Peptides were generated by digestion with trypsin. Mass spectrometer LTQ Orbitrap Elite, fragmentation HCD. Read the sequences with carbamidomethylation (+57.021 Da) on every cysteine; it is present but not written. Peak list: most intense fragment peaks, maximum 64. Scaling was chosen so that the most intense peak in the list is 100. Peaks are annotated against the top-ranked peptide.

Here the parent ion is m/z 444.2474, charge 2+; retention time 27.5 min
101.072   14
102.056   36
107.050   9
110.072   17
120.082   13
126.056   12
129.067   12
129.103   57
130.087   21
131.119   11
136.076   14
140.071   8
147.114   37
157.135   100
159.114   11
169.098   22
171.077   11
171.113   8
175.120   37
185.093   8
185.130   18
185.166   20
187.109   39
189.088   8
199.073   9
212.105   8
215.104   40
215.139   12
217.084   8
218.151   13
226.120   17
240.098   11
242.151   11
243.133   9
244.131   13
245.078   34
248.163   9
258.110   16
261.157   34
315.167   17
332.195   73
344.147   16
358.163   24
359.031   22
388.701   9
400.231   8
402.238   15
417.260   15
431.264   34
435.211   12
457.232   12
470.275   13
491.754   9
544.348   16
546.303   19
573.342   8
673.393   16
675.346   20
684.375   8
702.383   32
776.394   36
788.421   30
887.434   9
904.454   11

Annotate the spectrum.
Imm-E (102.06), y1-H2O+ (129.10), y1-NH3+ (130.09), y1+ (147.11), a2+ (187.11), b2+ (215.10), y2-NH3+ (244.13), y2+ (261.16), y3-NH3+ (315.17), y3+ (332.20), b3+ (344.15), int DEI (358.16), y4+ (431.26), b4+ (457.23), y5+ (544.35), y6+ (673.39), y7+ (788.42)

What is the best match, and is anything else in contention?
VDEIVANK
ID confidence: 99%

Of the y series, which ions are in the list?
y1, y2, y3, y4, y5, y6 and y7.